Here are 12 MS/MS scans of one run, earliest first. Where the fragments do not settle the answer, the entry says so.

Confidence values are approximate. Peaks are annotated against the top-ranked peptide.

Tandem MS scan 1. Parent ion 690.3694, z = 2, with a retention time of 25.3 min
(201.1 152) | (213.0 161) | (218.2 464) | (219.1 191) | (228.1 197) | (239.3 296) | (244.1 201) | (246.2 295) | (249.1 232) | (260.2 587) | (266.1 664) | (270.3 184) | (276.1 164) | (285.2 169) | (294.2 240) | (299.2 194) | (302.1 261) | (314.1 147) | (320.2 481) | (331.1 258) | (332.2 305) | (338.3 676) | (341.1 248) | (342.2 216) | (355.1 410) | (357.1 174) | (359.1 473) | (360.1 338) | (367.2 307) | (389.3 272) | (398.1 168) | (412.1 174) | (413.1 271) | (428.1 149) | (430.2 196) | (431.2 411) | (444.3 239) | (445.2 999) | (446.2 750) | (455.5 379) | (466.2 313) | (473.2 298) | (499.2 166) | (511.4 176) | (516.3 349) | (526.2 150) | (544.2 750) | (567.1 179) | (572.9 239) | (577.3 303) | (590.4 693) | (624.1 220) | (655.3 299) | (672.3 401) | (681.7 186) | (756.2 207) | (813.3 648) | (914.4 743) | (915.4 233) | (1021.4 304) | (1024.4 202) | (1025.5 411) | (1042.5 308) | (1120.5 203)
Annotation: y2 at 260.2 | y3 at 359.1 | y5 at 544.2 | y7 at 756.2 | y8 at 813.3 | y9 at 914.4 | y10 at 1042.5 | y11++ at 590.4 | b2 at 201.1 | b3 at 338.3 | b4 at 466.2 | b5 at 567.1 | b6 at 624.1 | b10 at 1021.4 | b11 at 1120.5 | y3-H2O at 341.1 | y5-H2O at 526.2 | y10-H2O at 1024.4 | b3-H2O at 320.2 | y9 M+1 at 915.4
Leading candidate: VTHQTGPDGQVIK
ID confidence: firm
Runners-up: none
Elemental formula: C59H98N18O20
From protein: Succinate--CoA ligase [ADP-forming] subunit beta (sucC, P80886)
Termini: one end was not made by the enzyme

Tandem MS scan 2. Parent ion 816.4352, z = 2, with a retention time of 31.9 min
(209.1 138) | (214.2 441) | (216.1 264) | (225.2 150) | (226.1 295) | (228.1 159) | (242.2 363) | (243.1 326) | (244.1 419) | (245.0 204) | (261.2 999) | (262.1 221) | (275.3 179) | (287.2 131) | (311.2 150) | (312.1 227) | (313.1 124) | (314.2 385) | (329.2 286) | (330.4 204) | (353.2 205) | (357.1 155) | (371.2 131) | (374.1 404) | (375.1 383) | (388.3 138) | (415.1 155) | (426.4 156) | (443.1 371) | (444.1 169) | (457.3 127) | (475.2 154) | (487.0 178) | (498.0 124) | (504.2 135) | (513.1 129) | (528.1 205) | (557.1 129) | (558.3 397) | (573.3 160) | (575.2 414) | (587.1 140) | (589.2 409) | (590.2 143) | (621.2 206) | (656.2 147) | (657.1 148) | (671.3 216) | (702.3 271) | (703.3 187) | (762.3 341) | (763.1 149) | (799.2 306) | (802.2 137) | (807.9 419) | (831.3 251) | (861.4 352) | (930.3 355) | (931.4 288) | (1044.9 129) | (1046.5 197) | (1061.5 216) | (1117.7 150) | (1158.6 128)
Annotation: y2 at 261.2 | y3 at 374.1 | y4 at 475.2 | y5 at 589.2 | b3 at 287.2 | b4 at 415.1 | b6 at 587.1 | b8 at 831.3 | y3-NH3 at 357.1 | y6 or b7 at 702.3 | y8 or b9 at 930.3 | y5 M+1 at 590.2
Leading candidate: KTGQTADEVLNTLNK
ID confidence: firm
Runners-up: none
Elemental formula: C68H118N20O26
From protein: Acetate kinase (ackA, P37877)
Termini: one end was not made by the enzyme

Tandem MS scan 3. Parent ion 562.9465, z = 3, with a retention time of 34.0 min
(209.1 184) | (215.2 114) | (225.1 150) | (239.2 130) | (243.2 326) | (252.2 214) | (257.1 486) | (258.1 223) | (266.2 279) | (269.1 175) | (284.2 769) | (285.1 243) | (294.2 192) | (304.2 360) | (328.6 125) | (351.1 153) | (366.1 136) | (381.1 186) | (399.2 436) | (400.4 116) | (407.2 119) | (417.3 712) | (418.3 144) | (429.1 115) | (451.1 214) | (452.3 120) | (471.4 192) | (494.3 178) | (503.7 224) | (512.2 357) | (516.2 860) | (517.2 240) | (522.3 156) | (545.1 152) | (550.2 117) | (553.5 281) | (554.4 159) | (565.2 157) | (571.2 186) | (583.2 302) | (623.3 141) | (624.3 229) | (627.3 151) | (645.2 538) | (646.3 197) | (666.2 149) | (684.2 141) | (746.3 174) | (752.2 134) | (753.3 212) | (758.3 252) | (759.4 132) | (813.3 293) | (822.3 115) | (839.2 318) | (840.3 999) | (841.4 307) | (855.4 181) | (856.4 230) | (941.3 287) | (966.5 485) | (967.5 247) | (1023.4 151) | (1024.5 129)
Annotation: y2 at 284.2 | y3 at 399.2 | y4 at 512.2 | y5 at 583.2 | y6 at 746.3 | b5 at 571.2 | b6 at 684.2 | b7 at 813.3 | b7++ at 407.2 | b8 at 941.3 | b8++ at 471.4 | b11++ at 645.2 | y2-H2O at 266.2 | y3-H2O at 381.1 | y4-H2O at 494.3 | y3 M+1 at 400.4
Leading candidate: ANFHTLEQYALN[+0.9840]HK
ID confidence: firm
Runners-up: none
Elemental formula: C76H111N21O23
From protein: Xylose isomerase (xylA, P0CI80)

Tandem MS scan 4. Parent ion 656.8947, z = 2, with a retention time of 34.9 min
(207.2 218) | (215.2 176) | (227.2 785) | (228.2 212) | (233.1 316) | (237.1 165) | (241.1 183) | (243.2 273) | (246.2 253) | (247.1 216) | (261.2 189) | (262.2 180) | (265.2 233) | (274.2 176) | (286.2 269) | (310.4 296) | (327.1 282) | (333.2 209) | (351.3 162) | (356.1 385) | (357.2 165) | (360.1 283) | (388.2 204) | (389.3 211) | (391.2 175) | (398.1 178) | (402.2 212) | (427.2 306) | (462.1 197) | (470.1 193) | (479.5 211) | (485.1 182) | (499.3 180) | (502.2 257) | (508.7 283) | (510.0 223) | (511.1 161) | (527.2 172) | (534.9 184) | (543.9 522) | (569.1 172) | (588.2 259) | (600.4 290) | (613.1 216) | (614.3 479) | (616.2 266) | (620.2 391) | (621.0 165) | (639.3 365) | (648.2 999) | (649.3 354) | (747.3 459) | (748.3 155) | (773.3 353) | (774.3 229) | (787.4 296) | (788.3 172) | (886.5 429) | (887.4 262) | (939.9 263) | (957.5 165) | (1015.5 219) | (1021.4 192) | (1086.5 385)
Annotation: y2 at 261.2 | y5 at 502.2 | y7 at 787.4 | y8 at 886.5 | y9 at 957.5 | y10 at 1086.5 | y10++ at 543.9 | y11++ at 600.4 | b2 at 227.2 | b3 at 356.1 | b4 at 427.2 | prec-H2O++ at 648.2 | y7 M+1 at 788.3 | y8 M+1 at 887.4
Leading candidate: ILEAVSK[+70.0419]LAGNK
ID confidence: tentative
Runners-up: ILEAVSKLAGNK[+70.0419] (speculative)
These differ only in where the modification sits.

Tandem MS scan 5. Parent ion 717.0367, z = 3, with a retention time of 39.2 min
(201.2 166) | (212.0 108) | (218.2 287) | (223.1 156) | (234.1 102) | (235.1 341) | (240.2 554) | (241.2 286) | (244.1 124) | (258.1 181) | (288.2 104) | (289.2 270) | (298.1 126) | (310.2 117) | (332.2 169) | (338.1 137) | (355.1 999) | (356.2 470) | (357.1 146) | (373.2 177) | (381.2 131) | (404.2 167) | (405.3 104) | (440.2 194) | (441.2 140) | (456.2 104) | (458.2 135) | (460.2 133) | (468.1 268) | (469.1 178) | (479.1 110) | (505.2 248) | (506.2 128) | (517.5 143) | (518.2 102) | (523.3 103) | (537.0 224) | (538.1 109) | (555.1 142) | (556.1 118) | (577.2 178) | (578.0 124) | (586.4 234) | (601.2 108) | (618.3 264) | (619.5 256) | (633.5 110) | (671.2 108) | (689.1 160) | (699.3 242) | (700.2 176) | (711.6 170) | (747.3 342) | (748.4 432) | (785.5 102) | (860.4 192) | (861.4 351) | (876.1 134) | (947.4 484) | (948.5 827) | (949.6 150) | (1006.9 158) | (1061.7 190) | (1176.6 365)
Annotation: none made
Leading candidate: unknown

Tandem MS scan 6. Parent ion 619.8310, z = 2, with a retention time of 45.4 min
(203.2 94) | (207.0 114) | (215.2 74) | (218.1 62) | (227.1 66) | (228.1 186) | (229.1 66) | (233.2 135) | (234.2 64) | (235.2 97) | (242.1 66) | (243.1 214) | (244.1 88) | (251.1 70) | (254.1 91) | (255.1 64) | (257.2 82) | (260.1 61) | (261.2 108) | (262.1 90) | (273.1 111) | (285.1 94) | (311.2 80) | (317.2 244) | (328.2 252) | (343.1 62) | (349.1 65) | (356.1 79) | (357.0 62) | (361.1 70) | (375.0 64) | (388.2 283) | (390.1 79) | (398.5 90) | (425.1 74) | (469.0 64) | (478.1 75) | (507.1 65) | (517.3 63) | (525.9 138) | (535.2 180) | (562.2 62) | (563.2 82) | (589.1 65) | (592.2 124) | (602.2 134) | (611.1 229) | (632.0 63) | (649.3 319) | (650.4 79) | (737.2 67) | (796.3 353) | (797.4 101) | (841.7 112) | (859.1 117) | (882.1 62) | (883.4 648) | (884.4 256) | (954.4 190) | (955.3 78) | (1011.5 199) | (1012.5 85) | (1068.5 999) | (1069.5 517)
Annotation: y2 at 260.1 | y3 at 317.2 | y4 at 388.2 | y6 at 649.3 | y7 at 796.3 | y8 at 883.4 | y9 at 954.4 | y10 at 1011.5 | y11 at 1068.5 | b3 at 228.1 | b4 at 285.1 | b5 at 356.1 | y2-H2O at 242.1 | y2-NH3 at 243.1 | y5-H2O at 517.3 | y11-H2O++ at 525.9 | b6-H2O at 425.1 | a4 at 257.2 | a5 at 328.2 | y5 or y11++ at 535.2 | prec-H2O++ at 611.1 | y6 M+1 at 650.4 | y7 M+1 at 797.4 | y8 M+1 at 884.4 | y9 M+1 at 955.3 | y10 M+1 at 1012.5 | y11 M+1 at 1069.5
Leading candidate: GIGGASFNFAGIK
ID confidence: firm
Runners-up: none
Elemental formula: C57H87N15O16
From protein: Lipase EstA (estA, P37957)
Termini: one end was not made by the enzyme

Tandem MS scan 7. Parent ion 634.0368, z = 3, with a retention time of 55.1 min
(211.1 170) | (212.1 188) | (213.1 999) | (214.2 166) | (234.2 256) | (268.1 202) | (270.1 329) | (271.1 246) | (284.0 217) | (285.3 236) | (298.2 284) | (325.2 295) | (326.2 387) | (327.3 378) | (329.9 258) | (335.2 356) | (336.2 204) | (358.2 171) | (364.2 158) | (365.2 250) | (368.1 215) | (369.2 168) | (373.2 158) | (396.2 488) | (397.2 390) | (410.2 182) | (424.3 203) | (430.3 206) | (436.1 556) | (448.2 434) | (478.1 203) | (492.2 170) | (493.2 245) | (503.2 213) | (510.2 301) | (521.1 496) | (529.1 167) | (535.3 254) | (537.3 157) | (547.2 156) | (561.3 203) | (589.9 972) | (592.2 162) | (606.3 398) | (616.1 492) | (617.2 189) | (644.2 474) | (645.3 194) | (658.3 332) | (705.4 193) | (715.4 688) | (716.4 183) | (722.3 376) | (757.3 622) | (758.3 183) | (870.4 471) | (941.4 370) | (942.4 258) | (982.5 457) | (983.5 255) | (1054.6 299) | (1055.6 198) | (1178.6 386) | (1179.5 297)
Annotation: y2 at 234.2 | y3 at 335.2 | y4 at 448.2 | y5 at 561.3 | y6 at 658.3 | y6++ at 329.9 | y7 at 715.4 | y7++ at 358.2 | y10 at 982.5 | y10++ at 492.2 | y12 at 1178.6 | y12++ at 589.9 | b2 at 213.1 | b4 at 424.3 | b5 at 537.3 | b7 at 722.3 | b7-NH3 at 705.4 | y7 M+1 at 716.4 | y10 M+1 at 983.5 | y12 M+1 at 1179.5
Leading candidate: IVNPLGQPVD[-18.0106]GLGPILTSK
ID confidence: good
Runners-up: none
Elemental formula: C87H146N22O25
From protein: ATP synthase subunit alpha (atpA, P37808)

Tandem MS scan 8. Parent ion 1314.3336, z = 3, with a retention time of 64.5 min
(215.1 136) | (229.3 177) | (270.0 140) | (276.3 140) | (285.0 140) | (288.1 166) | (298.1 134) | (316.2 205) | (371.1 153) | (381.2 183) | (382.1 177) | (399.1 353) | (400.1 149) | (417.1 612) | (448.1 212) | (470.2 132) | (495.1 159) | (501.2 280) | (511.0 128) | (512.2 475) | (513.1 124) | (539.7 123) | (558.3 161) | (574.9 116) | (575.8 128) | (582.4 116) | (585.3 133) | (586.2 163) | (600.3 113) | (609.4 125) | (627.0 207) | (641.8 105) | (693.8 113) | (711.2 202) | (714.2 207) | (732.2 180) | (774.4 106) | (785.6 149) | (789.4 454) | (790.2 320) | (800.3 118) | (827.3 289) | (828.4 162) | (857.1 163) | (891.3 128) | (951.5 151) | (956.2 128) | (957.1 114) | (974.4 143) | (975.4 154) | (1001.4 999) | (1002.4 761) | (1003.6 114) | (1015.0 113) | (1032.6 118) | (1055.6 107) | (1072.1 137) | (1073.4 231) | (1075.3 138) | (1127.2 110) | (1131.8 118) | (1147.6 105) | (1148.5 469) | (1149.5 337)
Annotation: y2 at 276.3 | y4 at 448.1 | y5 at 585.3 | y7 at 789.4 | y9 at 1001.4 | y9++ at 501.2 | y10 at 1148.5 | y10++ at 574.9 | b2 at 316.2 | b3 at 417.1 | b8 at 974.4 | b9 at 1073.4 | b2-H2O at 298.1 | b3-H2O at 399.1 | b4-H2O at 512.2 | b7-H2O at 827.3 | a2 at 288.1 | b6-H2O or y6-H2O at 714.2 | b6 or y6 at 732.2 | y26+++ or b8-H2O at 956.2 | b4-H2O M+1 at 513.1 | b7-H2O M+1 at 828.4 | y9 M+1 at 1002.4 | y10 M+1 at 1149.5
Leading candidate: EWTISDIEVTYKPNAVLSLGAVEFQFPDGFHATTR isolated at M+2
ID confidence: good
Runners-up: none
Elemental formula: C181H268N44O55
From protein: Probable biofilm-surface layer protein B (bslB, P39632)

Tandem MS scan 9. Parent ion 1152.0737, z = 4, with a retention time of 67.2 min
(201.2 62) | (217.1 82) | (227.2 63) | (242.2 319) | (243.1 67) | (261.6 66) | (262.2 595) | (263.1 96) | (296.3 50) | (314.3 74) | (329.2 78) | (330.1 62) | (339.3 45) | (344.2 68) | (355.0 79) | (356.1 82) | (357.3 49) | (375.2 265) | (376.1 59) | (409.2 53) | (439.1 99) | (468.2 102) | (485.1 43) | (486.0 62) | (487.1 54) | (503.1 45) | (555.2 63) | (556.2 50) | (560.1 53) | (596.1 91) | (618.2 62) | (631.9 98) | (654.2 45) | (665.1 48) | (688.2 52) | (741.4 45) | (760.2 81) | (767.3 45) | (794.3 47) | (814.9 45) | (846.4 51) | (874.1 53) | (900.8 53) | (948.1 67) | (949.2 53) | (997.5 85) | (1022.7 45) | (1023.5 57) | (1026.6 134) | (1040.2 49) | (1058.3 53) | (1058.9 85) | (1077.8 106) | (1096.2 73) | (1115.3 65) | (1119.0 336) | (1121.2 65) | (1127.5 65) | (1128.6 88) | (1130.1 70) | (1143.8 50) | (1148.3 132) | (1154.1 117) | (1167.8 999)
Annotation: b2 at 262.2 | b3 at 375.2 | b7 at 846.4 | b10++ at 596.1 | b11++ at 631.9 | b3 M+1 at 376.1
Leading candidate: FNLKPMDSEEAILQMNMLGHNFFVFTNAETNLTNVVYRR isolated at M+1
ID confidence: fair
Runners-up: none

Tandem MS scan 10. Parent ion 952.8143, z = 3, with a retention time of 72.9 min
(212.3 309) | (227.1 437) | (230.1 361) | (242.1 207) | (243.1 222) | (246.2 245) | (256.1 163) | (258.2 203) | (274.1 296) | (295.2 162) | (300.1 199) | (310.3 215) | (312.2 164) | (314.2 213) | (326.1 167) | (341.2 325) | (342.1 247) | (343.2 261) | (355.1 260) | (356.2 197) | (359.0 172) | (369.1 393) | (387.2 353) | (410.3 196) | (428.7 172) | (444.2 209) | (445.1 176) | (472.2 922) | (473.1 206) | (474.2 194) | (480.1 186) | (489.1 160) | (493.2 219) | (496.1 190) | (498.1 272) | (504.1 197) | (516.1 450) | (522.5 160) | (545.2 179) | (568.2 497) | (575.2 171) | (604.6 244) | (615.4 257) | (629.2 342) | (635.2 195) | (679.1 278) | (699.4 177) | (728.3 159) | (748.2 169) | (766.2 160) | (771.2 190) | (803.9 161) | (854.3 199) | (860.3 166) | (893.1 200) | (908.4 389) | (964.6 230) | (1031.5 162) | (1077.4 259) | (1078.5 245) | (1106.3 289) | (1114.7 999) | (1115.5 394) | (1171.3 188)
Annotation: none made
Leading candidate: unassigned

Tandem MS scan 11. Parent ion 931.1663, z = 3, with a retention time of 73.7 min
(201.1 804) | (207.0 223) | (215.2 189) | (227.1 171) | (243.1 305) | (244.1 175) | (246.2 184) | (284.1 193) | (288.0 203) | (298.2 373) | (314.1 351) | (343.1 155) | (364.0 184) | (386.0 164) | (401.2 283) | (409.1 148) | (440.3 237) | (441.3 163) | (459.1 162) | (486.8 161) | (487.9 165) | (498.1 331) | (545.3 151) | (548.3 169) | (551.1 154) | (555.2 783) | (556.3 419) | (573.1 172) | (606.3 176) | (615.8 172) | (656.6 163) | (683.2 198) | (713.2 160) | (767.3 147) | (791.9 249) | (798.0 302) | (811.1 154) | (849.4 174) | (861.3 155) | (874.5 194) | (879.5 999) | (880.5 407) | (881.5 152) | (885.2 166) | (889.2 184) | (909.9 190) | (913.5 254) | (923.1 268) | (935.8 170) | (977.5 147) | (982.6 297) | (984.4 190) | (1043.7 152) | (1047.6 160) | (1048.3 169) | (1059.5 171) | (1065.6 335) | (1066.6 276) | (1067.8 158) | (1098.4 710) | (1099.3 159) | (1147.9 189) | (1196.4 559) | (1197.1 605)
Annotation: y2 at 246.2 | y5 at 555.2 | y8 at 879.5 | y9 at 1065.6 | y14++ at 874.5 | y18++ at 1098.4 | y19++ at 1147.9 | y20++ at 1196.4 | y20+++ at 798.0 | b2 at 201.1 | b3 at 314.1 | b4 at 401.2 | b5 at 498.1 | y4-H2O or y8++ at 440.3 | y17++ or y9-H2O at 1047.6 | y8 M+1 at 880.5 | y9 M+1 at 1066.6
Leading candidate: SIISPVTMSEFLEEYWPVKPLVAR
ID confidence: firm
Runners-up: none
Elemental formula: C131H203N29O36S
From protein: Uncharacterized protein YxbC (yxbC, P46327)
Termini: one end was not made by the enzyme

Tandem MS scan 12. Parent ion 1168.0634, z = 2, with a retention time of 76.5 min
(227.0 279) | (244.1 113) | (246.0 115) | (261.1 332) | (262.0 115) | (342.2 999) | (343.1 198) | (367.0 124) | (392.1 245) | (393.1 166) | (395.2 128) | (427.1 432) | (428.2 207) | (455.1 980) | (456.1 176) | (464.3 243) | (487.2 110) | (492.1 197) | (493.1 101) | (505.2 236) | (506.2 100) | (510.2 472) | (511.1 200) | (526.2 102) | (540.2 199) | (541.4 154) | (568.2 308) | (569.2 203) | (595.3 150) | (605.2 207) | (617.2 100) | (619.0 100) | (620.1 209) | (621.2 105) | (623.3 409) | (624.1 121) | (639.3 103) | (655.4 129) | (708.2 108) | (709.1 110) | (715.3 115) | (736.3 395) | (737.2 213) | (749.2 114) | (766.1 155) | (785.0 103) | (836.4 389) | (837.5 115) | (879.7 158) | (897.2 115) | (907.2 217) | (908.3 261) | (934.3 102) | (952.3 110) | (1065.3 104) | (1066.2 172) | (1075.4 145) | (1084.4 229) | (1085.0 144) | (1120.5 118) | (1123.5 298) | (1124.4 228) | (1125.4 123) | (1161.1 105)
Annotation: y2 at 261.1 | y3 at 392.1 | y4 at 505.2 | y5 at 620.1 | y6 at 749.2 | y7 at 836.4 | y8 at 907.2 | y10 at 1123.5 | b4 at 395.2 | b5 at 510.2 | b6 at 623.3 | b7 at 736.3 | b9 at 952.3 | b10 at 1065.3 | y4-H2O at 487.2 | b5-H2O at 492.1 | b6-H2O at 605.2 | b9-H2O at 934.3 | a6 at 595.3 | y4 M+1 at 506.2 | b5 M+1 at 511.1 | y5 M+1 at 621.2 | b6 M+1 at 624.1 | b7 M+1 at 737.2 | y7 M+1 at 837.5 | y10 M+1 at 1124.4
Leading candidate: PAPEDIISELFTDASEDLMNK
ID confidence: good
Runners-up: none
Elemental formula: C101H159N23O38S
From protein: Uncharacterized protein YitL (yitL, O06747)

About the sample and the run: Sample organism: Bacillus subtilis subsp. subtilis NCIB 3610 = ATCC 6051 = DSM 10. Conditions of this sample: strain: NCIB 3610; material: pellicle biofilm cells; time: 28 h. Digestion: trypsin. Ion dissociation was performed by HCD. Expect fragment mass errors of up to 0.5 m/z.